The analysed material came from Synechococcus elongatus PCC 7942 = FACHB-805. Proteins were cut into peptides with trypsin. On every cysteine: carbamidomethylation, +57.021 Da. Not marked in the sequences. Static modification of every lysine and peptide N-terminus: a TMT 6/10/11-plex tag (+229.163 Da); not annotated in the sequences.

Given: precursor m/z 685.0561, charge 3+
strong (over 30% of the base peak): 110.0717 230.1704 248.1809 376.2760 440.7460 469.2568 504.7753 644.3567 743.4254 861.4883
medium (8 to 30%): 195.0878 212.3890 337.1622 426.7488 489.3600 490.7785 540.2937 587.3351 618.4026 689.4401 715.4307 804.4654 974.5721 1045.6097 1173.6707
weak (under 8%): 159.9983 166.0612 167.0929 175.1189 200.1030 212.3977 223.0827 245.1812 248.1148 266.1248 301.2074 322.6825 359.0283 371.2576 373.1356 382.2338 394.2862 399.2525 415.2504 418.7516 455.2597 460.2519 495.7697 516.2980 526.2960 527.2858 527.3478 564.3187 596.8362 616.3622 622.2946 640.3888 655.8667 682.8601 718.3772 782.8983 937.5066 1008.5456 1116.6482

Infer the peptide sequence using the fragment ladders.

For precursor m/z 685.0561 and charge 3+: neutral mass 2052.146 Da.

From a start of water plus a proton (19.018), the y ions read from the C-terminal end:
y1 376.2760: +357.2582 = K(+229.16)
y2 489.3600: +113.0840 = L/I
y3 618.4026: +129.0426 = E
y4 689.4401: +71.0375 = A
y5 804.4654: +115.0253 = D
y6 861.4883: +57.0229 = G
y7 974.5721: +113.0838 = L/I
y8 1045.6097: +71.0376 = A
y9 1116.6482: +71.0385 = A
y10 1173.6707: +57.0225 = G
Going from the last y ion to the whole peptide (MH+): 879.48 = an unresolved gap

The b ions, taken from the N-terminus, build up from a proton (1.007):
b1 301.2074: +300.2001 = A with the terminal +229.16
b2 415.2504: +114.0430 = N
b3 516.2980: +101.0476 = T
b4 587.3351: +71.0371 = A
b5 644.3567: +57.0216 = G
b6 743.4254: +99.0687 = V
b8 937.5066: +194.0812 = possibly G + H (order not shown)
b9 1008.5456: +71.0390 = A

From b 743.4254, y 1173.6707 and the neutral mass: 137.06 = H

Matched to ANTAGVHGAALGDAEIK, 2052.137 Da calc. The mass differences alone cannot distinguish L from I.

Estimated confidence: 99%
Peaks accounted for: y1+ 376.2760 | y2+ 489.3600 | y2++ 245.1812 | y3+ 618.4026 | y4+ 689.4401 | y5+ 804.4654 | y6+ 861.4883 | y7+ 974.5721 | y8+ 1045.6097 | y9+ 1116.6482 | y10+ 1173.6707 | y11++ 655.8667 | b1+ 301.2074 | b2+ 415.2504 | b3+ 516.2980 | b4+ 587.3351 | b5+ 644.3567 | b6+ 743.4254 | b7++ 440.7460 | b8+ 937.5066 | b8++ 469.2568 | b9+ 1008.5456 | b9++ 504.7753 | b10++ 540.2937 | b11++ 596.8362 | b13++ 682.8601 | b14++ 718.3772 | b15++ 782.8983 | b8-H2O++ 460.2519 | b9-H2O++ 495.7697 | a5+ 616.3622 | a6+ 715.4307 | internal HG-CO 167.0929 | internal HG 195.0878 | internal GAA 200.1030 | internal HGA 266.1248 | internal HGAA 337.1622 | internal GDAE 373.1356 | H immonium 110.0717 | intact tag 230.1704